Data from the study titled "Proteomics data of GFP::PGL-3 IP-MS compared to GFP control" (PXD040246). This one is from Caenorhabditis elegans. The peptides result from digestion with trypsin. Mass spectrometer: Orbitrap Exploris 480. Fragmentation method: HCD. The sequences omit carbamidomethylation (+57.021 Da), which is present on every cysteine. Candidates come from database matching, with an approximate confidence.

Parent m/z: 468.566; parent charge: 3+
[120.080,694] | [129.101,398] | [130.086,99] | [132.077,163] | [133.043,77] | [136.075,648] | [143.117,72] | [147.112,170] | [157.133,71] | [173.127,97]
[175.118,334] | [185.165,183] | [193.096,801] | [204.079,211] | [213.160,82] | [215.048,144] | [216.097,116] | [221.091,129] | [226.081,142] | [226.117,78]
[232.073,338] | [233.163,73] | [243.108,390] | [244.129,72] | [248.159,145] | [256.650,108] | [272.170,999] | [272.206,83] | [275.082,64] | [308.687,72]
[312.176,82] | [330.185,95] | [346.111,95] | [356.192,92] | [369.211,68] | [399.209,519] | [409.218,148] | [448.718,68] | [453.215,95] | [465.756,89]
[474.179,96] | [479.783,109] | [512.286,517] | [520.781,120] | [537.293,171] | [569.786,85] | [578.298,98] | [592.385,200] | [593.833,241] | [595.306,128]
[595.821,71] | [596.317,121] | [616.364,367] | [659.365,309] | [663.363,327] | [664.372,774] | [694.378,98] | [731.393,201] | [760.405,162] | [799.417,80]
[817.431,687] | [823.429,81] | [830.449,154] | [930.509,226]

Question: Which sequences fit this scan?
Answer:
  ACNQLGTFLSHR	99%

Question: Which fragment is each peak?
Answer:
F immonium: 120.08
C(cam) immonium: 133.04
y(1): 175.12
a(2): 204.08
b(2): 232.07
y(4) 2+: 256.65
y(2): 312.18
y(5) 2+: 330.19
internal NQL: 356.19
y(3): 399.21
y(7) 2+: 409.22
y(8) 2+: 465.76
b(4): 474.18
y(4): 512.29
y(9)-H2O 2+: 520.78
y(10)-NH3 2+: 578.30
y(5): 659.37
y(6): 760.41
y(7)-H2O: 799.42
y(7): 817.43
y(8): 930.51

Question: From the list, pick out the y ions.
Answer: y1, y2, y3, y4, y5, y6, y7 and y8.

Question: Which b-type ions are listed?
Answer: b2 and b4.